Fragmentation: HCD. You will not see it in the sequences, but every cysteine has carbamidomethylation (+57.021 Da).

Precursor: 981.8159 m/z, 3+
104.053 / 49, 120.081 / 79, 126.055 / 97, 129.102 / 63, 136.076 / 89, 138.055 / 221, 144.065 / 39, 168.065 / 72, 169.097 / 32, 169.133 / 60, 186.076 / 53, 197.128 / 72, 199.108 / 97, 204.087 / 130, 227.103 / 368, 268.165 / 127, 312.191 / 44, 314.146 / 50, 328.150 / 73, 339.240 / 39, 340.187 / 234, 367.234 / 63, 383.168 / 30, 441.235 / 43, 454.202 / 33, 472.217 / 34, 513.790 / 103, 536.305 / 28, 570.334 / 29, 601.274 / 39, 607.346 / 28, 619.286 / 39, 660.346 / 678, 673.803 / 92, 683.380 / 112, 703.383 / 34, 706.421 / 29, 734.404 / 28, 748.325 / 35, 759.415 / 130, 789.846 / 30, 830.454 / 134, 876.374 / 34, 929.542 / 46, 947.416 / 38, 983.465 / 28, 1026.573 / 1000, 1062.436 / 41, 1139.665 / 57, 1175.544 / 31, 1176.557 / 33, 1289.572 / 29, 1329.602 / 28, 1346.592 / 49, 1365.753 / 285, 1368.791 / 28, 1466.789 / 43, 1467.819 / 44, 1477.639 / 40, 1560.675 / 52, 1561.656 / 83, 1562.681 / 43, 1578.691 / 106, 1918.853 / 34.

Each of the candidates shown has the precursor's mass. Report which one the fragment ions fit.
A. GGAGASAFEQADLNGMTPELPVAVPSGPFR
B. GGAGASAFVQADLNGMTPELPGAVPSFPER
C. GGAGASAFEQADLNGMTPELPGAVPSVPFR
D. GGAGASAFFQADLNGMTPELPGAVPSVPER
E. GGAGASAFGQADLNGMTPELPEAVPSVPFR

A, sequence GGAGASAFEQADLNGMTPELPVAVPSGPFR. Matching b and y ions: 22 for A, 3 for B, 19 for C, 3 for D and 3 for E.

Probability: 99%
Ion assignments:
104.053	immonium M
120.081	immonium F
169.133	PV-CO internal
197.128	PV internal
199.108	TP internal
227.103	PE internal
268.165	PVA internal
314.146	b_5
328.150	TPE internal
340.187	PEL internal
367.234	PVAV internal
383.168	b_6-H2O
441.235	TPEL internal
454.202	b_7-H2O
472.217	b_7
513.790	y_10++
536.305	PELPV internal
570.334	y_11++
601.274	b_8-H2O
607.346	PELPVA internal
619.286	b_8
660.346	y_6
683.380	y_13++
748.325	b_9
759.415	y_7
830.454	y_8
876.374	b_10
947.416	b_11
1026.573	y_10
1062.436	b_12
1139.665	y_11
1175.544	b_13
1176.557	b_13 isotope
1289.572	b_14
1346.592	b_15
1365.753	y_13
1466.789	y_14
1477.639	b_16
1560.675	b_17-H2O
1561.656	b_17-NH3
1578.691	b_17